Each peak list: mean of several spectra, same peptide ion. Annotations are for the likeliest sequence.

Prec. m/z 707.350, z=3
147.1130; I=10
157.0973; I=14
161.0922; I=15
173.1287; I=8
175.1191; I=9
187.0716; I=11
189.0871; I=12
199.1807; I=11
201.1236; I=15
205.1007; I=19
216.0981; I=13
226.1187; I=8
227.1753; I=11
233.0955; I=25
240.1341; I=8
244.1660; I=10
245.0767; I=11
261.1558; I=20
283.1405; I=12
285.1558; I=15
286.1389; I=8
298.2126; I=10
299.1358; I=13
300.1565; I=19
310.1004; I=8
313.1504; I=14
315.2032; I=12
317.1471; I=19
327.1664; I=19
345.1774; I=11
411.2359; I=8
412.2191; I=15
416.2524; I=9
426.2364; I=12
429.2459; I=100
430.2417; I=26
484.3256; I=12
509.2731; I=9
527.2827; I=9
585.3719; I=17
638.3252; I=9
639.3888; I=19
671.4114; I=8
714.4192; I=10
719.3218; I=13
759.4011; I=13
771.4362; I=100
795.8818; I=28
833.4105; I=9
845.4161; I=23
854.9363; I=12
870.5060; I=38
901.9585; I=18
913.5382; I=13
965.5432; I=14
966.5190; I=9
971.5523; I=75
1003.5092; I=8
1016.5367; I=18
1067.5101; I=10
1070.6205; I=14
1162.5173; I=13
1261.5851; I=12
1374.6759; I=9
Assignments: 147.1130 (y1) | 161.0922 (a2) | 189.0871 (b2) | 261.1558 (y2) | 283.1405 (internal PAN) | 299.1358 (b3-18) | 317.1471 (b3) | 411.2359 (y4-18) | 412.2191 (b4-18) | 429.2459 (y4) | 430.2417 (y4 iso1) | 639.3888 (y6)
Suggested sequence: TSQLVSQIC(cam)N(hexnac)M(ox)PIPANK - 85%
Theoretical neutral mass: 2119.0289 Da
Matched intensity: 25%
Taxon: Escherichia coli
Residues the ladder does not order: T1-S2, L4-M11, P12-I13, P14-A15

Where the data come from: The material is from Escherichia coli. The spectra were recorded with HCD fragmentation.